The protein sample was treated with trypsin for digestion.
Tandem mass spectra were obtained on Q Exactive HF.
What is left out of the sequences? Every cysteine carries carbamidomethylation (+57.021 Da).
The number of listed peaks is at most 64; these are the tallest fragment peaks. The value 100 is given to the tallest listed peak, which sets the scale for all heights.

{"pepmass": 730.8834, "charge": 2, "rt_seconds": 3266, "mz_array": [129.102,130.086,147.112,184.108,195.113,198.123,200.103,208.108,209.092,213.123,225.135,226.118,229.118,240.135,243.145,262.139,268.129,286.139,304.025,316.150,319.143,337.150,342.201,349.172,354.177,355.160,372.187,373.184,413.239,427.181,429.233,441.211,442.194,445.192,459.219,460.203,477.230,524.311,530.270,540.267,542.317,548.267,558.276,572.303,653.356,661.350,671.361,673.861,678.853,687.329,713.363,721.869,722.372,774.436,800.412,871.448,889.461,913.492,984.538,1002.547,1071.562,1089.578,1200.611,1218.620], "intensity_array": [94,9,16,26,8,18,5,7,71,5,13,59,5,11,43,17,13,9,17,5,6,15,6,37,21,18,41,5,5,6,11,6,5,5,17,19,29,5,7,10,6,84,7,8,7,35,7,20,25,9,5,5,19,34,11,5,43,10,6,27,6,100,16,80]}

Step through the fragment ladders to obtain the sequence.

The precursor ion (m/z 730.8834, charge 2+) has a neutral mass of 1459.752 Da.

y series, reading in from the C-terminus, initial value water plus a proton (19.018):
y1 147.112: +128.094 = K
y2 262.139: +115.027 = D
y3 349.172: +87.033 = S
y4 477.230: +128.058 = Q
y5 548.267: +71.037 = A
y6 661.350: +113.083 = L/I
y7 774.436: +113.086 = L/I
y8 889.461: +115.025 = D
y9 1002.547: +113.086 = L/I
y10 1089.578: +87.031 = S
y11 1218.620: +129.042 = E
The last y ion falls 242.14 short of MH+, which corresponds to a gap that could be E + L/I, or K + N

With a proton (1.007) as the starting point, the b ladder from the N-terminus reads:
b2 243.145: +242.138 = a gap that could be E + L/I, or K + N
b3 372.187: +129.042 = E
b4 459.219: +87.032 = S
b5 572.303: +113.084 = L/I
b6 687.329: +115.026 = D
b7 800.412: +113.083 = L/I
b8 913.492: +113.080 = L/I
b9 984.538: +71.046 = A

Together the steps give (242.138 Da)ESLDLLAQSDK, with each open stretch written as its mass. L stands for leucine or isoleucine, which have the same mass.

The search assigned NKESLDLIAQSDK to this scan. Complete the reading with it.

Gap 242.138 -> NK (242.138)
Calculated mass 1459.752 Da; observed 1459.752 Da.

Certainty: firm, 99%
Peak annotations: 129.102 = y1-H2O | 130.086 = y1-NH3 | 147.112 = y1 | 200.103 = internal AQ | 225.135 = b2-H2O | 226.118 = b2-NH3 | 229.118 = internal LD | 243.145 = b2 | 262.139 = y2 | 316.150 = internal SLD | 342.201 = internal LDL | 349.172 = y3 | 354.177 = b3-H2O | 355.160 = b3-NH3 | 372.187 = b3 | 413.239 = internal DLIA | 429.233 = internal SLDL | 441.211 = b4-H2O | 442.194 = b4-NH3 | 445.192 = internal ESLD | 459.219 = b4 | 460.203 = y4-NH3 | 477.230 = y4 | 548.267 = y5 | 572.303 = b5 | 661.350 = y6 | 673.861 = y12++ | 687.329 = b6 | 722.372 = precursor-NH3++ | 774.436 = y7 | 800.412 = b7 | 871.448 = y8-H2O | 889.461 = y8 | 913.492 = b8 | 984.538 = b9 | 1002.547 = y9 | 1071.562 = y10-H2O | 1089.578 = y10 | 1200.611 = y11-H2O | 1218.620 = y11